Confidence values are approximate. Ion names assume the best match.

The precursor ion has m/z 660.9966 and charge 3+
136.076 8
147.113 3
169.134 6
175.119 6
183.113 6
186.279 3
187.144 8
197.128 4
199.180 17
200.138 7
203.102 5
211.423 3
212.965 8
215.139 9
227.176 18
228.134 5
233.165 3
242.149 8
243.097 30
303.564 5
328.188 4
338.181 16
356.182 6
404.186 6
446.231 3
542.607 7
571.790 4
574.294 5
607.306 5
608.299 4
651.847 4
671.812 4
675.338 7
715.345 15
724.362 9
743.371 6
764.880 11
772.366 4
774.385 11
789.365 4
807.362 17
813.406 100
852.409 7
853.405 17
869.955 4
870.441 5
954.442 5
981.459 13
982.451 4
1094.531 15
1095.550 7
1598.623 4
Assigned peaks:
y(1)	175.12
b(2)	243.10
a(3)	328.19
b(3)	356.18
y(15)+++	542.61
y(10)++	571.79
y(11)++	607.31
y(13)++	715.35
y(14)++	764.88
y(7)	774.39
y(15)++	813.41
y(16)++	869.96
Best candidate: [Acetyl]-AELPVSEAPRDPALC[Propionamide]SGR [90%]
Modifications: acetylation on the N-terminus and propionamide on C15 | Elemental formula: C83H137N25O29S | Precursor error: -2.8 ppm | Explained intensity: 41% | Protein: Solute carrier family 12 member 3 (SLC12A3, F1MD59) | Organism: Bos taurus | Residues the ladder does not order: A1-E2, S6-E7, P9-D11, P12-G17

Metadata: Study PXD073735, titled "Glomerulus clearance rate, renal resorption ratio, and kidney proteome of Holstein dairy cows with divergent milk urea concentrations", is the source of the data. The biological material was derived from Bos taurus. Conditions of this sample: strain: German Holstein; material: kidney cortex and medulla; medium: total mixed ration, 15% crude protein. Digestion enzyme: trypsin. The experiment used Q Exactive HF as its mass spectrometer.